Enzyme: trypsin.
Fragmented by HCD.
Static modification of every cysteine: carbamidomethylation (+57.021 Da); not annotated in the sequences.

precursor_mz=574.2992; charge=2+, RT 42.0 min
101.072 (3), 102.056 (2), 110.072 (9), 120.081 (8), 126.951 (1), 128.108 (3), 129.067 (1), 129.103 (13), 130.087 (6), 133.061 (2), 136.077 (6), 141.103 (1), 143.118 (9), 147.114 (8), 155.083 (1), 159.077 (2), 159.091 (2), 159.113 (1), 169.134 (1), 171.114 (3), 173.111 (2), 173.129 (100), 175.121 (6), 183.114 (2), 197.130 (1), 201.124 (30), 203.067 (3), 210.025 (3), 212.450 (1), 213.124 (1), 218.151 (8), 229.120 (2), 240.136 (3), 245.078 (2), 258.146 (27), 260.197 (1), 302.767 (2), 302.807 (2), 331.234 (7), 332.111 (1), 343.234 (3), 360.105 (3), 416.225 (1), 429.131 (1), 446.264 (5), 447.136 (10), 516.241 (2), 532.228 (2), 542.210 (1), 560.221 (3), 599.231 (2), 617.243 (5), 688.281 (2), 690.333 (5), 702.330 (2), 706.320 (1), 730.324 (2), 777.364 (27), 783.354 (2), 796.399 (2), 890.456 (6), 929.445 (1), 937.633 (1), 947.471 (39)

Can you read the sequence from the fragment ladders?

Precursor m/z 574.2992 at 2+ works out to 1146.584 Da neutral mass.

Series: y; read from: C-terminus; start: water plus a proton (19.018):
y1 147.114: +128.096 = K
y2 218.151: +71.037 = A
y3 331.234: +113.083 = L/I
y4 446.264: +115.030 = D
y6 690.333: +244.069 = a gap, perhaps D + E, or M(+15.99) + P
y7 777.364: +87.031 = S
y8 890.456: +113.092 = L/I
y9 947.471: +57.015 = G
Gap between the last y ion and the whole peptide (MH+): 200.12 = a gap, perhaps L/I + S, or T + V

b ladder (N-terminus first), start = proton (1.007):
b2 201.124: +200.117 = a gap, perhaps L/I + S, or T + V
b3 258.146: +57.022 = G
b 702.330: +444.184 = residues not identified by this step

Reading, N- to C-terminus: <200.117>GLS<244.069>DLAK (unresolved stretches are given as masses). L stands for leucine or isoleucine, which have the same mass.

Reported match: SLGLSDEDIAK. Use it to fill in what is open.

200.117 Da is SL, whose residues add up to 200.116.
244.069 Da is DE, whose residues add up to 244.070.
Whole peptide: calculated 1146.577 Da, measured 1146.584.

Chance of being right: 99%
Fragment assignments:
immonium E 102.056
y1-H2O 129.103
y1-NH3 130.087
int. LG-CO 143.118
y1 147.114
int. LG 171.114
a2 173.129
b2-H2O 183.114
b2 201.124
int. SD 203.067
y2 218.151
int. DI 229.120
b3-H2O 240.136
int. DE 245.078
b3 258.146
y3 331.234
int. SDE 332.111
int. DED 360.105
y4 446.264
int. SDED 447.136
y6 690.333
b7 702.330
y7 777.364
y8 890.456
y9 947.471